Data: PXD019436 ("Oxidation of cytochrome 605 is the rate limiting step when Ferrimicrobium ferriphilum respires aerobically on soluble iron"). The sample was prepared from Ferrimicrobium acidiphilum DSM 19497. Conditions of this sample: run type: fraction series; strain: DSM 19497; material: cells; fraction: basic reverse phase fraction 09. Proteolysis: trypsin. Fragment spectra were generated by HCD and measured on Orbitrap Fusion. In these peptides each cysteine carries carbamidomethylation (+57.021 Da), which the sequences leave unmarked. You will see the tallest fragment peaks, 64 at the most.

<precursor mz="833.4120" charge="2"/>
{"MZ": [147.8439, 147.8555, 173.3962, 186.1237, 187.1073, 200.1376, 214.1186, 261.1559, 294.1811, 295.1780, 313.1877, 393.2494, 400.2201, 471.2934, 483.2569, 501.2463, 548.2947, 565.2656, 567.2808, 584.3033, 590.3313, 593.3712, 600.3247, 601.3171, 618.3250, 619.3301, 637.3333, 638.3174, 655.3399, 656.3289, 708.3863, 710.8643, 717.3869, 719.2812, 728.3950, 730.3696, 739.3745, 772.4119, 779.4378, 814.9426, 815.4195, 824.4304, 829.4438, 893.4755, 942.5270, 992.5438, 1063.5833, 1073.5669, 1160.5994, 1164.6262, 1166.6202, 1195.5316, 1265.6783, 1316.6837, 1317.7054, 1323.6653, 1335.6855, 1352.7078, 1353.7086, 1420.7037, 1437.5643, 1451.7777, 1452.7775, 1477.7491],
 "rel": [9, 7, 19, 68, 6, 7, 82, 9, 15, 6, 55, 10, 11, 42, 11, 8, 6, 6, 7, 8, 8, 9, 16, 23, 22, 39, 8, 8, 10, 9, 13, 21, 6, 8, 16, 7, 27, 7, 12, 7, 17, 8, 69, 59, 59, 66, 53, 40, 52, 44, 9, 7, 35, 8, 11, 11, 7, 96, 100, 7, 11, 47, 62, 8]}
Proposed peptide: STGPYSMITQQ[Deamidated]PLGGK
Confidence: 95%
Competing matches: none
PTMs: deamidation on Q11 | Formula: C72H116N18O25S | Monoisotopic mass: 1664.8080 Da | Matched intensity: 29% | Bond coverage: 10 of 15 | Protein match: DNA-directed RNA polymerase subunit beta (rpoB, A0A0D8FWV3) | Protein positions: 1044-1059 | Species: Ferrimicrobium acidiphilum | Measured neutral mass: 1664.809 Da | Order not fixed by the main ion series: S1-T2, Q10-Q11, P12-L13, G14-K16
Interpreted peaks: 186.1237: y2-H2O | 187.1073: y2-NH3 | 261.1559: y3 | 471.2934: y5 | 710.8643: y13^2 | 728.3950: y7 | 730.3696: y14-H2O^2 | 739.3745: y14^2 | 829.4438: y8 | 942.5270: y9 | 1073.5669: y10 | 1160.5994: y11 | 1195.5316: b11 | 1323.6653: y12 | 1420.7037: y13 | 1477.7491: y14